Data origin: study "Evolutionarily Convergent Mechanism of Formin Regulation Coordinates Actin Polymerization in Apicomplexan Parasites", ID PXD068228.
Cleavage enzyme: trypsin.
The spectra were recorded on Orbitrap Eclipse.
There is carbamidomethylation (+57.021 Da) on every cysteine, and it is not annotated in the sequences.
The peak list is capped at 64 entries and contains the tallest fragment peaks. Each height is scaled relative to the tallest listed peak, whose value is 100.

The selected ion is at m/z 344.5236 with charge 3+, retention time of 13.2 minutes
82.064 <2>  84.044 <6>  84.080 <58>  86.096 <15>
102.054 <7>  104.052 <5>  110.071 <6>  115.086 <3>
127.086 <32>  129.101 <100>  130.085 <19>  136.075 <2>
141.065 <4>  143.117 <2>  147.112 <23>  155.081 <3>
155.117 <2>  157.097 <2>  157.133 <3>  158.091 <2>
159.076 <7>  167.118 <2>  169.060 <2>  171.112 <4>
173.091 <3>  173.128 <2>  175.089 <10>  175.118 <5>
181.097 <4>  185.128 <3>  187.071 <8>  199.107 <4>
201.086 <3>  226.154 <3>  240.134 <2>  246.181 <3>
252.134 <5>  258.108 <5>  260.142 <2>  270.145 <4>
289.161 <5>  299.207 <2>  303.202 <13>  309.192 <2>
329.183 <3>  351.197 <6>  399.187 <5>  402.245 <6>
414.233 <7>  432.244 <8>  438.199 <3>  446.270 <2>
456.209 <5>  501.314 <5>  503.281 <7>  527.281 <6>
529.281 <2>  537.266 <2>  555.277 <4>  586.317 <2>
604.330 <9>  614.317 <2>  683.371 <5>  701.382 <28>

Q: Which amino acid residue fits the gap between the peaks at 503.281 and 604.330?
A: It works out to 101.049, which fits threonine (T) (residue mass 101.048).

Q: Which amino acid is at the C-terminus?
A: Lysine (K)

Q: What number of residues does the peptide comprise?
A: Its length is 10 residues.

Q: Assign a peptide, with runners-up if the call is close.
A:
#1 AMKPTAEGVK (confidence 99%)

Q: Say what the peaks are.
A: 147.112 (y1), 246.181 (y2), 303.202 (y3), 432.244 (y4), 503.281 (y5), 604.330 (y6), 701.382 (y7), 351.197 (y7++), 529.281 (b5), 129.101 (y1-H2O), 130.085 (y1-NH3), 414.233 (y4-H2O), 586.317 (y6-H2O), 683.371 (y7-H2O), 175.089 (a2), 252.134 (internal PTA-H2O), 258.108 (internal AEG), 270.145 (internal PTA), 399.187 (internal PTAE), 456.209 (internal PTAEG), 555.277 (internal PTAEGV), 84.044 (imm. E-H2O), 84.080 (imm. K-NH3), 102.054 (imm. E), 104.052 (imm. M)